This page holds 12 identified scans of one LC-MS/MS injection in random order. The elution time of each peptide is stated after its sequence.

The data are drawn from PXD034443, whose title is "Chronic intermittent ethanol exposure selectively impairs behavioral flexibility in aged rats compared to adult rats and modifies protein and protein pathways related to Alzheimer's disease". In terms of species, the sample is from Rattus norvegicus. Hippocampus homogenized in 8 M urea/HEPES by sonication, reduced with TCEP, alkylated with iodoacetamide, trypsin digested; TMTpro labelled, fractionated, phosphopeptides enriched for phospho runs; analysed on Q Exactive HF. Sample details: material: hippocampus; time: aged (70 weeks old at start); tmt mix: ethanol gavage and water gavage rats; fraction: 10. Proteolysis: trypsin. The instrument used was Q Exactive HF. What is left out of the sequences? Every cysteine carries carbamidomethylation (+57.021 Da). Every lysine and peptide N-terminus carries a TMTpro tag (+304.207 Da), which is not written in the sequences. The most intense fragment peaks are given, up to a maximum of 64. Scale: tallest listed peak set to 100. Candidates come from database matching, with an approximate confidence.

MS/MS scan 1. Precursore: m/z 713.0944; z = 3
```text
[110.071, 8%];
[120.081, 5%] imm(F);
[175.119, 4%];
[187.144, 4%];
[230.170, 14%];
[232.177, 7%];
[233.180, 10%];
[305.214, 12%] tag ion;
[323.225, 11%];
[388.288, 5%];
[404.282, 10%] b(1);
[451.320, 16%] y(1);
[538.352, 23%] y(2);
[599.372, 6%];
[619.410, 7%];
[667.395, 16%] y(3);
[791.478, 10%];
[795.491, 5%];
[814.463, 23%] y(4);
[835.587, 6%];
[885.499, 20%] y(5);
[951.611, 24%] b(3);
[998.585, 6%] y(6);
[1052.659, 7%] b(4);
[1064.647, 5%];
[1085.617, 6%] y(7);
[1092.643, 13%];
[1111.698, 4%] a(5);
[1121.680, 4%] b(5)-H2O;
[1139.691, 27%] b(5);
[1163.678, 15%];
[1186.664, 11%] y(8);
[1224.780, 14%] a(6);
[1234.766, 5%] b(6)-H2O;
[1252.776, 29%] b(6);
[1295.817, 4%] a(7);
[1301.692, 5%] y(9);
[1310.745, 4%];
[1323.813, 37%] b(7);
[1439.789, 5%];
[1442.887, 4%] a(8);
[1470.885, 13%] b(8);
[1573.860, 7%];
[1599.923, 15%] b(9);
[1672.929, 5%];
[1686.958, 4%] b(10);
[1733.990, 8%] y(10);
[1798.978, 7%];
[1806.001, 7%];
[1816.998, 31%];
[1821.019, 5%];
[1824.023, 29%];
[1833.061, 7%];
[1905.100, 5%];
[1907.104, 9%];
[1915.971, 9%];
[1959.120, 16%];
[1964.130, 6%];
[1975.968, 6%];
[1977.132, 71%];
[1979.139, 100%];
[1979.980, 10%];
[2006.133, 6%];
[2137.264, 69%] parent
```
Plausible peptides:
#1 VKDTSLAFESK, probability 99%
Recorded at 56.7 min

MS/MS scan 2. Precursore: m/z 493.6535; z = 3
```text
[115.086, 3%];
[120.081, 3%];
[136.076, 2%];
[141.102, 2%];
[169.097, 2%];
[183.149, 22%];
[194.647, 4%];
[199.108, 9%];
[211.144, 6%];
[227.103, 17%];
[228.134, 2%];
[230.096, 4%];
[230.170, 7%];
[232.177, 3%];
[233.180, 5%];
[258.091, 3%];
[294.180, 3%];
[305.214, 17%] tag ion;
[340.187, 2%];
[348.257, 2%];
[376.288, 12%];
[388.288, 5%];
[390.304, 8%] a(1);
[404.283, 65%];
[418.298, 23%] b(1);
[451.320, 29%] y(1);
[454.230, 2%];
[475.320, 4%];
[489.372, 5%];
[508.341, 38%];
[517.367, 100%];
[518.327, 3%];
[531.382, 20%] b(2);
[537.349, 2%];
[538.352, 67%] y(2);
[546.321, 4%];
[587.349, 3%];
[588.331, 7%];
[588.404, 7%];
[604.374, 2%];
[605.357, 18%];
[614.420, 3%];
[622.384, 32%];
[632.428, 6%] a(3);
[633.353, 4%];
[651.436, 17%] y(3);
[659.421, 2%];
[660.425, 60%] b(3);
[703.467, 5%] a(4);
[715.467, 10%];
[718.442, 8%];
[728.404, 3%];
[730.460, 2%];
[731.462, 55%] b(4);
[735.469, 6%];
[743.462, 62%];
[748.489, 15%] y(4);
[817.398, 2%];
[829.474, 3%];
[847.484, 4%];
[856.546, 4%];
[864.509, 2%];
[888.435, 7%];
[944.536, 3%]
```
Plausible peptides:
#1 IIEAPISK, probability 99%
Looks chimeric with: VIPELNGK [z=3] - 508.341 -> y(2), 517.367 -> b(2), 614.420 -> b(3), 622.384 -> y(3), 735.469 -> y(4), 743.462 -> b(4), 856.546 -> b(5), 864.509 -> y(5)
Recorded at 67.6 min

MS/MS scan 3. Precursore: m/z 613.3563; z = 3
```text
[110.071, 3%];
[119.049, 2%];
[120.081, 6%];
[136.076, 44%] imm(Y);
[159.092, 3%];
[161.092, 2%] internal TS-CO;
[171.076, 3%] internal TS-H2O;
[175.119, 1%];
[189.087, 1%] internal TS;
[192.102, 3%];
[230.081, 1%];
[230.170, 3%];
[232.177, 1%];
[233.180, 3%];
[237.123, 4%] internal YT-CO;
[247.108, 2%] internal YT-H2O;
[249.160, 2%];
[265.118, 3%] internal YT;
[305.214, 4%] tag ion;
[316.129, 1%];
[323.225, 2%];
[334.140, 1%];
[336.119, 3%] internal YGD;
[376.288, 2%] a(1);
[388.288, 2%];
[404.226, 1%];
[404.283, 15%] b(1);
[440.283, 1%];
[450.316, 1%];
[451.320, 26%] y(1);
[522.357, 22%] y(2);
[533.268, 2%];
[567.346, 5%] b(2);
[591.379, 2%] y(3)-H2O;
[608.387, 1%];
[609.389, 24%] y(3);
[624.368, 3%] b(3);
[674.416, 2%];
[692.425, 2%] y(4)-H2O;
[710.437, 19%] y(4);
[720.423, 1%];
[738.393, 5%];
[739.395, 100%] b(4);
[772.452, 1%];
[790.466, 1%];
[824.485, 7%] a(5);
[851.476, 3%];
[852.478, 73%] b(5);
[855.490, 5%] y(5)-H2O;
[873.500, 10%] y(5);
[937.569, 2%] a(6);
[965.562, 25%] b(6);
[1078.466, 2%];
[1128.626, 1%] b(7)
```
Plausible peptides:
#1 VYGDIIYTSAK, probability 99%
Recorded at 71.6 min

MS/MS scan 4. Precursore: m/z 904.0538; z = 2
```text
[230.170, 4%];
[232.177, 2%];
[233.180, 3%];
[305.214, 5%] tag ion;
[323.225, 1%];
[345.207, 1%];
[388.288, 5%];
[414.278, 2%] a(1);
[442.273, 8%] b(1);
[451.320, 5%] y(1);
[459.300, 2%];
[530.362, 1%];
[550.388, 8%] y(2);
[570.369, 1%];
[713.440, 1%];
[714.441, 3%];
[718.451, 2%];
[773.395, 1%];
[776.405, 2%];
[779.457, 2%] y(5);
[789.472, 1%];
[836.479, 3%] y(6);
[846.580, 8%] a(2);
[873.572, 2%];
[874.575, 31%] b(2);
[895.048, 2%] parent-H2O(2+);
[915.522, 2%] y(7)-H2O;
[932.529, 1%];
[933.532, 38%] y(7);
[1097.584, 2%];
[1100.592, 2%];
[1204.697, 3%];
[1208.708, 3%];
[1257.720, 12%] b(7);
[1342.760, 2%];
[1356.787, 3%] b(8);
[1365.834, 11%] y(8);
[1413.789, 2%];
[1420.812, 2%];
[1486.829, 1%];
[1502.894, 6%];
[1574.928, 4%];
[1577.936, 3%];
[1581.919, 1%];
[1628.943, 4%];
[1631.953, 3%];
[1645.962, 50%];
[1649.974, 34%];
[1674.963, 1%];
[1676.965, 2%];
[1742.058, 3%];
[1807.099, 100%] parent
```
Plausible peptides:
#1 HKPGGGDVK, probability 99%
Recorded at 26.4 min

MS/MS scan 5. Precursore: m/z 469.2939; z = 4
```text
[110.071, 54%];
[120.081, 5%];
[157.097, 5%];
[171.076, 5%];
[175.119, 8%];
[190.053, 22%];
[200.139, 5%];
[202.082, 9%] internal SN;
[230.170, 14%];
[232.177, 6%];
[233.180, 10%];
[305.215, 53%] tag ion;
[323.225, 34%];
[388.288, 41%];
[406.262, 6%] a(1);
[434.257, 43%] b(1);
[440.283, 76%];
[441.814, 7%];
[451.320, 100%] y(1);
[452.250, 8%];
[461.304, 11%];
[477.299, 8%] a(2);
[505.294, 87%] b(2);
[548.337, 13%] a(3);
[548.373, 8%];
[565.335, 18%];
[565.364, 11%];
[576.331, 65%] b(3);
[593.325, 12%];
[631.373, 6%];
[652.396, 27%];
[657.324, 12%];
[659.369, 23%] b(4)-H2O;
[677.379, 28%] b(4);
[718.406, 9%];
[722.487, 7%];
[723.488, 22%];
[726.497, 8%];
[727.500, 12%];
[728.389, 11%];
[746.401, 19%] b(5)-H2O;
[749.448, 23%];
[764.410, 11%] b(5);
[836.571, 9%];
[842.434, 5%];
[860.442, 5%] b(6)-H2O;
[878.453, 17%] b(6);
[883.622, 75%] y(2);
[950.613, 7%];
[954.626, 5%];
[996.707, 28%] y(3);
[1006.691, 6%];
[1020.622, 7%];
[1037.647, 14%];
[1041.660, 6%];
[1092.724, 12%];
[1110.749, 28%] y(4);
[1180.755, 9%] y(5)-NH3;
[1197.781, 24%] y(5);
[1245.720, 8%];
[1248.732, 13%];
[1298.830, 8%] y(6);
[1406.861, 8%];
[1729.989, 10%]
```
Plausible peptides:
#1 EAATSNLKK, probability 99%
Recorded at 36.1 min

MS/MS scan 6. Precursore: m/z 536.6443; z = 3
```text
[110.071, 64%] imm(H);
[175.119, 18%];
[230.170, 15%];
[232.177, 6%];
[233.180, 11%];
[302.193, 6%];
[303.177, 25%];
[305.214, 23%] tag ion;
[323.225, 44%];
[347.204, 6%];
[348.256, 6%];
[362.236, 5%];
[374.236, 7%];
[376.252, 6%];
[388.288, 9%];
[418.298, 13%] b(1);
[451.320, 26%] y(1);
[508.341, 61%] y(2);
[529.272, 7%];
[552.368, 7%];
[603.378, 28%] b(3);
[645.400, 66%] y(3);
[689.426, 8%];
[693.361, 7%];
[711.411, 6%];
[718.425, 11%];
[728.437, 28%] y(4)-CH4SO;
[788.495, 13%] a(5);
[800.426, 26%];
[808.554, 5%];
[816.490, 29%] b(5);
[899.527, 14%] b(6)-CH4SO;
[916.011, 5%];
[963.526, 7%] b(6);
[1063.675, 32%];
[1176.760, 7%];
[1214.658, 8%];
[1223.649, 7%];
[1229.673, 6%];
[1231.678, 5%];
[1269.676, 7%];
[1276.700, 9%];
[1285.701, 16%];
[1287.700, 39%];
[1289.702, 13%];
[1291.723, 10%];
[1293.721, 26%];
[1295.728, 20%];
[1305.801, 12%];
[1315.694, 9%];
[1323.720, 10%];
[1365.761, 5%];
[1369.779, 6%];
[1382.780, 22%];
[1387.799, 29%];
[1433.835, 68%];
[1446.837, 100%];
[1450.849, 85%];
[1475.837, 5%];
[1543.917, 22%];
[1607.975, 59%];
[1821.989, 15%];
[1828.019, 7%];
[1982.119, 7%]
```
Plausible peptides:
#1 LNANVM(ox)HGK, probability 99%
Recorded at 31.7 min

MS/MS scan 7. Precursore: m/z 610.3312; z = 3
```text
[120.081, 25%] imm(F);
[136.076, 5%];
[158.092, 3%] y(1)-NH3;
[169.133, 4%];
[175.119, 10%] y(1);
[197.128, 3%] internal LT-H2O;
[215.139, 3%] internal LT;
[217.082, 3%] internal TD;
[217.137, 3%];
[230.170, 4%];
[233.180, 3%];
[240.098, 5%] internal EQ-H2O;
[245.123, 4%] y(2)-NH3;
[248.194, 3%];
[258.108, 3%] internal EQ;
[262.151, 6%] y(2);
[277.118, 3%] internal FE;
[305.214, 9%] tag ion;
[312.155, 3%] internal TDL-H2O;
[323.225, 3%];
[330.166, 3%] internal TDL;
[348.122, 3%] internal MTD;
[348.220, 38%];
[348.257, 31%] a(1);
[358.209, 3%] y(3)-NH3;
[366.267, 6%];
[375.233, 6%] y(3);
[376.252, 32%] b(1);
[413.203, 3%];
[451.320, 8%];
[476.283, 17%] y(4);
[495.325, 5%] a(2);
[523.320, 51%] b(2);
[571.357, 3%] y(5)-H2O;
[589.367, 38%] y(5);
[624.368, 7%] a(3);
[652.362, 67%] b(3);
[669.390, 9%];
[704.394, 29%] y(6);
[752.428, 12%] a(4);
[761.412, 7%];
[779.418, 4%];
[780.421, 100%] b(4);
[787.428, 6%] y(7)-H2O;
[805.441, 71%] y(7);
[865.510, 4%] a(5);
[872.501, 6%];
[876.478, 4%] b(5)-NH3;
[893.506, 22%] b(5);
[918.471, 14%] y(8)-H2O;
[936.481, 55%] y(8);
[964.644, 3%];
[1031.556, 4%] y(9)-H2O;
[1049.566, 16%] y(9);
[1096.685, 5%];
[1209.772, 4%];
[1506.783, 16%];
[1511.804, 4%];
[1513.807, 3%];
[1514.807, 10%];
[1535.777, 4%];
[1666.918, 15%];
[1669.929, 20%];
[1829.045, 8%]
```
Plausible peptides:
#1 AFEQLMTDLTLSR, probability 99%
Recorded at 98.4 min

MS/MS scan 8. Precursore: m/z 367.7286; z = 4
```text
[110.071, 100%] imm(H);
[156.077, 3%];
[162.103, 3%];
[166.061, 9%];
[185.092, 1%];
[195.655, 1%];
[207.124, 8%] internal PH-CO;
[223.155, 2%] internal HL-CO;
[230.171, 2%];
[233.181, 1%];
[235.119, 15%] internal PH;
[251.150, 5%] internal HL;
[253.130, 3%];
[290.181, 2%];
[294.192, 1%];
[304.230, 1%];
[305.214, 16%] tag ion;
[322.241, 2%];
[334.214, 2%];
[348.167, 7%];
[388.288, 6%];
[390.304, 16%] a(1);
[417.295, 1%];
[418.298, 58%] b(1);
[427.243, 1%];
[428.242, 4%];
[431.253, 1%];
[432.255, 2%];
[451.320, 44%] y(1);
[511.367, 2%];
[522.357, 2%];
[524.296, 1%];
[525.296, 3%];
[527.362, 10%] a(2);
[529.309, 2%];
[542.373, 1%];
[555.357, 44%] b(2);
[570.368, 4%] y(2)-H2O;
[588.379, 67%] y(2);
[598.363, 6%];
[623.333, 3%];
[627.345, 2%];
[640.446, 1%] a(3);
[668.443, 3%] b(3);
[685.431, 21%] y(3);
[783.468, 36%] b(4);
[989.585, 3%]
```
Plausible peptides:
#1 IHLDPHK, probability 99%
Recorded at 35.6 min

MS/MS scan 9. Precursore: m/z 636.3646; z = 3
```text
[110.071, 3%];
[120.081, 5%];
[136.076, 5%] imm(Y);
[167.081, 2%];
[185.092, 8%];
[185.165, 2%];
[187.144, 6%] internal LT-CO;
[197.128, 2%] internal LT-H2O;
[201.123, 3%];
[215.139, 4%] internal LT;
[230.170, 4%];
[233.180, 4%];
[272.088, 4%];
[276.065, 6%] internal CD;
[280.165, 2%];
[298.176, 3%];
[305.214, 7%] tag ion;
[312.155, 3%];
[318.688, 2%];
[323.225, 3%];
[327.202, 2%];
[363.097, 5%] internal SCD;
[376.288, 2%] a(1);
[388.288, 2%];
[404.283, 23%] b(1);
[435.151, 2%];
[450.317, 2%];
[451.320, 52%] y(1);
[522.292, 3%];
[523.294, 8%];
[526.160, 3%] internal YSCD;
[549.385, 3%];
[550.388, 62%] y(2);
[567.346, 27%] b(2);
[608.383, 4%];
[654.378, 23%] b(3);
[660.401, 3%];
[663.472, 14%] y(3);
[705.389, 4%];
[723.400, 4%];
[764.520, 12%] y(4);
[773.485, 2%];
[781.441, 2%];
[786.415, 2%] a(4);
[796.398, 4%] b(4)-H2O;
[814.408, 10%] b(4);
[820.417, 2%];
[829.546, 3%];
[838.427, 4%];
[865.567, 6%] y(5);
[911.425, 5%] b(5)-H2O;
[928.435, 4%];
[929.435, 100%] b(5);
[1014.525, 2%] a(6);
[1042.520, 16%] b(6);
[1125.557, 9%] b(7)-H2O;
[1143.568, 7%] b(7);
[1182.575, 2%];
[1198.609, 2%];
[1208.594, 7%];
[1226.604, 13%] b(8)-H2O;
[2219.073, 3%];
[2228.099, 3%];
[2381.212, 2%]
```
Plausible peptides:
#1 VYSCDLTTLVK, probability 99%
Recorded at 78.2 min

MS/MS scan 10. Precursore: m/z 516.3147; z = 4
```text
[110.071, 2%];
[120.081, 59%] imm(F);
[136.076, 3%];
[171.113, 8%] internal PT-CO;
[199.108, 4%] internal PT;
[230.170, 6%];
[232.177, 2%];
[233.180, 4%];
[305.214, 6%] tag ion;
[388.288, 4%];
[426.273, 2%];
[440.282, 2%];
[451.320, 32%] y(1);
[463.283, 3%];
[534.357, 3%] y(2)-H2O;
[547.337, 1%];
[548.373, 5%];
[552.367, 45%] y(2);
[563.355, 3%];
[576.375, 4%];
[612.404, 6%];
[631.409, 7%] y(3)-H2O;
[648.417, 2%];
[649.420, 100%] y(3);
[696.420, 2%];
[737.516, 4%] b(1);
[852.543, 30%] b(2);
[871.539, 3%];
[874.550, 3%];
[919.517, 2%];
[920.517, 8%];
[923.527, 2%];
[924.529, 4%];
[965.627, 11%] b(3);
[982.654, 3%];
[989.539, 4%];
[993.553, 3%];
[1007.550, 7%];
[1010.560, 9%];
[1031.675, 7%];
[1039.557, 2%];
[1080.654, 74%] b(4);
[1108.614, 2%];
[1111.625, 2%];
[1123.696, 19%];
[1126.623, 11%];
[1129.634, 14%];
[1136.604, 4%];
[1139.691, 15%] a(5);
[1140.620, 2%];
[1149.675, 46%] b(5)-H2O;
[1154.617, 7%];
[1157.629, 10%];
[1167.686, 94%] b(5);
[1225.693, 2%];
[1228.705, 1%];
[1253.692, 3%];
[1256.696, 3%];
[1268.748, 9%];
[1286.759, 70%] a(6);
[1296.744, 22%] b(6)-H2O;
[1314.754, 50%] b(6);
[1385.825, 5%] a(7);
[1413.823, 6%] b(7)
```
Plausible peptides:
#1 KDIDSFVPTK, probability 99%
Recorded at 62.2 min

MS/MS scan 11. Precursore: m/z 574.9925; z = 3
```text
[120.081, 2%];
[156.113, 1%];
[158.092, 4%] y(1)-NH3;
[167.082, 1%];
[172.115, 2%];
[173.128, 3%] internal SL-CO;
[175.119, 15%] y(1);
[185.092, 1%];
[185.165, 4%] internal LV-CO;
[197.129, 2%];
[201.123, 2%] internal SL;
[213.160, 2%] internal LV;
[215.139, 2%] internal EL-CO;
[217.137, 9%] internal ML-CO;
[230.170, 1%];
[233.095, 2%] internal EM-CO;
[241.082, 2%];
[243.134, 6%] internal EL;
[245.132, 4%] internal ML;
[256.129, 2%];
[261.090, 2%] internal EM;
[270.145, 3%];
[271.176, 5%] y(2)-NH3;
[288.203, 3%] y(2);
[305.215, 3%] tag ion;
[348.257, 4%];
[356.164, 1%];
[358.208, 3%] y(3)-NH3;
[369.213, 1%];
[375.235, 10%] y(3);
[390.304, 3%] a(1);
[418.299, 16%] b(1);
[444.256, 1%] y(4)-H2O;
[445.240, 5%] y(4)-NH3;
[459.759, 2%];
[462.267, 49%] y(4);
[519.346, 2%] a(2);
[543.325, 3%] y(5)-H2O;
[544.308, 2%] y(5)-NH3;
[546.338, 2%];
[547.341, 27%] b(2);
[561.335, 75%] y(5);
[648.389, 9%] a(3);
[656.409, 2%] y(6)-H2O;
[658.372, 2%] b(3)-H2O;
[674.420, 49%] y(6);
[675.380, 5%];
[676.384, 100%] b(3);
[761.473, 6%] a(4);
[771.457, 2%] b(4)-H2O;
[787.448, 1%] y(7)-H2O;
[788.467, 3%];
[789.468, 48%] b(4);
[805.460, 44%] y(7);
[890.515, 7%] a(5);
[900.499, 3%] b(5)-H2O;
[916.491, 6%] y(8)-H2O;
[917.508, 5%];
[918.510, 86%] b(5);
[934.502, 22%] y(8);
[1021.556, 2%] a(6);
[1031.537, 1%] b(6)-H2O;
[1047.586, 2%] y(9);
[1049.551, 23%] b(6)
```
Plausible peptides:
#1 LEELEMLVSSLR, probability 99%
Recorded at 105.3 min

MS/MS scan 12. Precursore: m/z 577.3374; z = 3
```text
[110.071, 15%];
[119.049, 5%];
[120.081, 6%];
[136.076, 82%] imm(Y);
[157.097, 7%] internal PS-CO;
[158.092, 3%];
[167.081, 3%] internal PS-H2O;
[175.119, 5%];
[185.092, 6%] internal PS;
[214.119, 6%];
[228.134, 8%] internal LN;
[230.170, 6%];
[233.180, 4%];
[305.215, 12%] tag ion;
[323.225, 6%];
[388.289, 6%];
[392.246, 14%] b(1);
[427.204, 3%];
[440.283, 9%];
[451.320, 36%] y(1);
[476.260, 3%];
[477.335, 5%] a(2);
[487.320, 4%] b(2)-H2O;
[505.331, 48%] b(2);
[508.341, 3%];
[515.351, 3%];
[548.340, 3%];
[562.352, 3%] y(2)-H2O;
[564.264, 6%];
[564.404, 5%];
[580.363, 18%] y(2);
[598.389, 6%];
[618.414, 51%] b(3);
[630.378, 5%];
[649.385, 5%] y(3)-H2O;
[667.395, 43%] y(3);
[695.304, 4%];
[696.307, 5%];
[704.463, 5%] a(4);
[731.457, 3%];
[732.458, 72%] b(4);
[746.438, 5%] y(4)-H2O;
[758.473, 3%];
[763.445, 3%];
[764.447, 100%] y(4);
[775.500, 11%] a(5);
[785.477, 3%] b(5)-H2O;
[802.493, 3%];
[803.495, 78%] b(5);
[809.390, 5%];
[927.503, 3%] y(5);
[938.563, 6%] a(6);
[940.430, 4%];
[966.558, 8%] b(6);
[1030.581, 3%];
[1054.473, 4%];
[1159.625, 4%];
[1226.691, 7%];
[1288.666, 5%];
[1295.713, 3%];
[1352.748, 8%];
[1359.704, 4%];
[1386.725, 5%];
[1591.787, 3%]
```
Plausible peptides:
#1 SILNAYPSEK, probability 99%
Recorded at 61.9 min